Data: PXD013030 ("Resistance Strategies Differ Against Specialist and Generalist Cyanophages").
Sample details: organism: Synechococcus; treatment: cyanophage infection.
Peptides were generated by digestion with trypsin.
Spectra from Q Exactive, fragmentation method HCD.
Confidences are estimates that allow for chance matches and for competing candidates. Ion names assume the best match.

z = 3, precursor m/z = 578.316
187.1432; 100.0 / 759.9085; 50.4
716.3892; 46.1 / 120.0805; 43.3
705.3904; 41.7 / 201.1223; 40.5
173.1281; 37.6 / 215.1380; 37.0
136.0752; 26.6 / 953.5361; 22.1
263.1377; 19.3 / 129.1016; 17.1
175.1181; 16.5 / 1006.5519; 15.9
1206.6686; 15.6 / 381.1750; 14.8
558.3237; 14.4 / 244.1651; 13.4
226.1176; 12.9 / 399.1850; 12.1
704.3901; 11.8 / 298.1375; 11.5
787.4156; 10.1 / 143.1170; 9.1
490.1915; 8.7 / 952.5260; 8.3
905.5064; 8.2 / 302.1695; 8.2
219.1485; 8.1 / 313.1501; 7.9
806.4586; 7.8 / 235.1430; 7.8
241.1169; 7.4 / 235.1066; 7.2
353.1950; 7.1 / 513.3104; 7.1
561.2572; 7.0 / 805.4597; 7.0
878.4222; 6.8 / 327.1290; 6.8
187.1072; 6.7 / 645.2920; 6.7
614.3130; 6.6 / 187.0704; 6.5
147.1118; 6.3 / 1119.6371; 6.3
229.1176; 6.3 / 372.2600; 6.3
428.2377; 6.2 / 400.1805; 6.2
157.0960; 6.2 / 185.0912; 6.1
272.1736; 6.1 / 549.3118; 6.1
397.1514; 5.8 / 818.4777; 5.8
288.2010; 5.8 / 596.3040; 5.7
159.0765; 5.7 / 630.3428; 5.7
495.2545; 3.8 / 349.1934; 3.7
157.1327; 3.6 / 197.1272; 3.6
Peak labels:
y1 +K: 147.11
y2 +P: 244.17
y3 +K: 372.26
y5 +GE: 558.32
y6 +F: 705.39
y6^2+: 353.20
y7 +L: 818.48
y8 +S: 905.51
y9 +T: 1006.55
y10 +L: 1119.64
y11 +S: 1206.67
y13^2+ +PQ: 716.39
y14^2+ +S: 759.91
b2 +TL: 215.14
b3 +S: 302.17
b6 +PQS: 614.31
y1-H2O: 129.10
b2-H2O: 197.13
b6-H2O: 596.30
a2: 187.14
SP-CO internal: 157.10
GE-CO internal: 159.08
LS-CO internal: 173.13
SP internal: 185.09
GE internal: 187.07
LS internal: 201.12
PQ internal: 226.12
SPQ internal: 313.15
SPQS internal: 400.18
immonium F: 120.08
Likeliest peptide: TLSPQSLTSLFGEKPK
Confidence in the match: fairly confident
Share of listed intensity explained: 65%
Bonds covered: 12 of 15
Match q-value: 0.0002